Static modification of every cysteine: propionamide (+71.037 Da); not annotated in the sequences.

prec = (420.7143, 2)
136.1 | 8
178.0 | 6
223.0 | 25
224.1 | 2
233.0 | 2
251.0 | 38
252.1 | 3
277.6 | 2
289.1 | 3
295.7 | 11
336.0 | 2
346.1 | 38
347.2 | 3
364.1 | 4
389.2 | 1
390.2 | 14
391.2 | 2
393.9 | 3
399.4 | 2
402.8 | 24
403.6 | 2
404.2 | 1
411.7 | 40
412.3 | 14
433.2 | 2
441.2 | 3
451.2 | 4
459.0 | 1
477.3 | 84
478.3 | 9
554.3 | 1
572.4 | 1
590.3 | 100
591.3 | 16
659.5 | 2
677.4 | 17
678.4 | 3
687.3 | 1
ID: YSISTNR
How sure: confident
Alternative assignments: none
Modifications: none
Calculated mass: 839.4137 Da
Cleavages seen: 5 of 6
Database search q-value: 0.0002
Observed mass: 839.414 Da
Order not shown by the fragments: N6-R7
Ions assigned:
* 590.3 = y5
* 477.3 = y4
* 411.7 = precursor-H2O++
* 251.0 = b2
* 346.1 = b3-H2O
* 223.0 = a2
* 677.4 = y6
* 591.3 = y5 M+1
* 390.2 = y3
* 295.7 = y5++
* 478.3 = y4 M+1
* 451.2 = b4
* 364.1 = b3
* 289.1 = y2
* 678.4 = y6 M+1
* 433.2 = b4-H2O
* 233.0 = b2-H2O
* 391.2 = y3 M+1

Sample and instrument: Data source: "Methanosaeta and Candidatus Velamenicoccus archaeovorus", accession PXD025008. Conditions of this sample: run type: fraction series; organism: Methanosaeta and Candidatus Velamenicoccus archaeovorus (enrichment culture); material: cells; medium: methanogenic medium with limonene as carbon source; extract: 10 000 S pellet (10kS cells); fraction: gel slice 02. The enzyme used for digestion was trypsin. The instrument in this experiment was LTQ Orbitrap Velos; ions were fragmented by CID. Low-resolution MS/MS; allow 0.5 m/z on fragment masses.